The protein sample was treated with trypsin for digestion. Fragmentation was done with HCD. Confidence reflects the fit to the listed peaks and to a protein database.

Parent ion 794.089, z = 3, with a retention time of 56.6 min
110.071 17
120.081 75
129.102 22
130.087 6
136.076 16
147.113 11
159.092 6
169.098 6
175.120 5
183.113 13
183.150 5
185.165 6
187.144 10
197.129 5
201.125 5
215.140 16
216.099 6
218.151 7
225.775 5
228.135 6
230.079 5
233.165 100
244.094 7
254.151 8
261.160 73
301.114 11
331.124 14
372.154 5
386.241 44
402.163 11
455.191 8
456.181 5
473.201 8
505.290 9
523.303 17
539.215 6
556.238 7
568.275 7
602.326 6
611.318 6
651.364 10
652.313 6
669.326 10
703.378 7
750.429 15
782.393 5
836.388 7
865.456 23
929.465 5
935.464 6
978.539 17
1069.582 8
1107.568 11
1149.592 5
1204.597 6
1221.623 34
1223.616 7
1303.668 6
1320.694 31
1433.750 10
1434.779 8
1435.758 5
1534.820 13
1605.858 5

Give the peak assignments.
y1+ at 147.113, y2+ at 218.151, y4+ at 386.241, y5+ at 523.303, y6+ at 651.364, y7+ at 750.429, y8+ at 865.456, y9+ at 978.539, y10+ at 1107.568, y11+ at 1221.623, y11++ at 611.318, y12+ at 1320.694, y14+ at 1534.820, y15+ at 1605.858, b2+ at 261.160, y1-H2O+ at 129.102, y1-NH3+ at 130.087, y2-NH3+ at 201.125, y11-NH3+ at 1204.597, y12-NH3+ at 1303.668, b9-H2O+ at 929.465, a2+ at 233.165, int(PA) at 169.098, int(IT-CO) at 187.144, int(IT-H2O) at 197.129, int(IT) at 215.140, int(TN) at 216.099, int(VQ) at 228.135, int(ND) at 230.079, int(NE) at 244.094, int(NDA) at 301.114, int(TND) at 331.124, int(NDAA) at 372.154, int(TNDA) at 402.163, immonium H at 110.071, immonium F at 120.081

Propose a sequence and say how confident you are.
LFITNDAATIVNELDVQHPAAK
Est. probability: 99%
Could also be: none in contention

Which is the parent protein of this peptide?
CCT-theta (LOC123086146, A0A3B6HSG3), residues 58 to 79.

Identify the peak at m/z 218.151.
m/z 218.151 is identified as y2+, representing the last 2 residues (AK), charge 1+.

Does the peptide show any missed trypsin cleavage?
No.

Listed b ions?
b2.